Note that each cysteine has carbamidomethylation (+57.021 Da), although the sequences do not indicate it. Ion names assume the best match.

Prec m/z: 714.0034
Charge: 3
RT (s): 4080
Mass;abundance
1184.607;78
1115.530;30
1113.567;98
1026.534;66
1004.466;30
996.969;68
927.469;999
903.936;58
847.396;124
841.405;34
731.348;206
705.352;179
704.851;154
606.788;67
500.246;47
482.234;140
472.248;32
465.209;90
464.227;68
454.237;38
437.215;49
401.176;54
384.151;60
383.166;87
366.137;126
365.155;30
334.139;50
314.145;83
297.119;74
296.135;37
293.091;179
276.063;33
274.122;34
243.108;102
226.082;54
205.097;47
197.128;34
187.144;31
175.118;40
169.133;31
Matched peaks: {"175.12": "y1", "205.10": "b2", "334.14": "b3", "847.40": "y14^2", "903.94": "y15^2", "996.97": "y17^2"}
Candidates, best first:
  FGEINDQDRTDQYAQALR (fairly high, 90%)
Modifications: none; Mass error: -4.5 ppm; Intensity explained: 10%; Bonds covered: 5 of 17; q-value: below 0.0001; Neutral mass: 2138.988 Da; Residues whose order the peaks leave open: N5-L17
Looks chimeric with: QNASVPVPELCGR, 2+, precursor 713.86. Ions: b2 243.11, b3 314.15, b4 401.18, b5 500.25, y6 731.35, y8 927.47, y9 1026.53, y10 1113.57, y11 1184.61

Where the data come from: The sample comes from Cricetulus griseus. Digestion protease: trypsin. MS2 spectra: HCD, acquired on Orbitrap Eclipse.